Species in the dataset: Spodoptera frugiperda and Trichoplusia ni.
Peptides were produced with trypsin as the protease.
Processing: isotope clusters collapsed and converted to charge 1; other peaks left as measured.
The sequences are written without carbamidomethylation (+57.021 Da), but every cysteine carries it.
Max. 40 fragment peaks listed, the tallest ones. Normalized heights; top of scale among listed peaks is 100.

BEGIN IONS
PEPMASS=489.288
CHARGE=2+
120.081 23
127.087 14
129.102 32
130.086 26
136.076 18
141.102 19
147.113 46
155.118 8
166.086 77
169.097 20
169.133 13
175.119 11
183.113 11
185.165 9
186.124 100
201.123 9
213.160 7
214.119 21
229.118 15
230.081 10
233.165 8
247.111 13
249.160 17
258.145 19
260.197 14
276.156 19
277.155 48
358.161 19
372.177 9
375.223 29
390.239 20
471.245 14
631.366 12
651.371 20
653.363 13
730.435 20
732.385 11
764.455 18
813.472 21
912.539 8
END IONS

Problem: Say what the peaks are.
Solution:
| m/z | ion |
|---|---|
| 147.113 | y1 +K |
| 276.156 | y2 +E |
| 375.223 | y3 +V |
| 651.371 | y5 +YL |
| 764.455 | y6 +I |
| 214.119 | b2 +NV |
| 129.102 | y1-H2O |
| 130.086 | y1-NH3 |
| 258.145 | y2-H2O |
| 186.124 | a2 |
| 390.239 | internal-IYL |
| 136.076 | imm(Y) |

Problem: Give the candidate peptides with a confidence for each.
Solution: NVIYLVEK
Reliability: very high
Lower-ranked matches: none found

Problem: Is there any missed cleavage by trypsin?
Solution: No missed cleavages.